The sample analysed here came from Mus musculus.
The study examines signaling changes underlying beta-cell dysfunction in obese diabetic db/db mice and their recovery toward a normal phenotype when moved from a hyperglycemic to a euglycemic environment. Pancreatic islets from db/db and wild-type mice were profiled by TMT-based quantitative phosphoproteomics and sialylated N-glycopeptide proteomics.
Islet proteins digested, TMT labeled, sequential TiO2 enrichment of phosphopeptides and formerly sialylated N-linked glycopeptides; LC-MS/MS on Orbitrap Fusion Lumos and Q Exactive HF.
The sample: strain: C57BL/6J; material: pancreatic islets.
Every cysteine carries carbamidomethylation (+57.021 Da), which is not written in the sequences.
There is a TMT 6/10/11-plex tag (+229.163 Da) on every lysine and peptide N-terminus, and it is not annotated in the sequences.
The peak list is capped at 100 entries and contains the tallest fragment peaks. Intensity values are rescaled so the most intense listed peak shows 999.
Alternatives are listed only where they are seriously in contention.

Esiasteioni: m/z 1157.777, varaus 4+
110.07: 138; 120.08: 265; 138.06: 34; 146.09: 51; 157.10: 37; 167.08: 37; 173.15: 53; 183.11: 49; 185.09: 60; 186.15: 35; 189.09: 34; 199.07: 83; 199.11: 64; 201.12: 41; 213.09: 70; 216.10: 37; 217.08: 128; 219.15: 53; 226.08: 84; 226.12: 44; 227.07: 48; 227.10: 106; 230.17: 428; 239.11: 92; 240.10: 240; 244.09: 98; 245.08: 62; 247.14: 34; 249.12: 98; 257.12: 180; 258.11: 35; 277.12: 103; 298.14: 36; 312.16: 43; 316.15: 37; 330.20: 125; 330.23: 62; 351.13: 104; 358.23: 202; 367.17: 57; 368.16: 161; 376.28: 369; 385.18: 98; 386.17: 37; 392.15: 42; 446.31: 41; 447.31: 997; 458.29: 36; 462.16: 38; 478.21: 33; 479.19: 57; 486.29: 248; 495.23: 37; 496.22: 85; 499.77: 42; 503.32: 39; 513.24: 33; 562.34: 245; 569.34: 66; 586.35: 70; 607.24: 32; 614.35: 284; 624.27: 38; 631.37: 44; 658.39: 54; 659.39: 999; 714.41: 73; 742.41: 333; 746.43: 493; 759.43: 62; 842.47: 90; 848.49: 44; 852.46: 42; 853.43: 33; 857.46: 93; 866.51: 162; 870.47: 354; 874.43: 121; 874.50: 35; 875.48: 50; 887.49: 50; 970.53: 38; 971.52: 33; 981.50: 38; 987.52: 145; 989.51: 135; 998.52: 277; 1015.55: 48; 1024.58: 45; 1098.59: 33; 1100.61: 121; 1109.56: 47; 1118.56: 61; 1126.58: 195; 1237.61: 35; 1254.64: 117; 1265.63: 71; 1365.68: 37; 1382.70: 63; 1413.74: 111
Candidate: no reliable match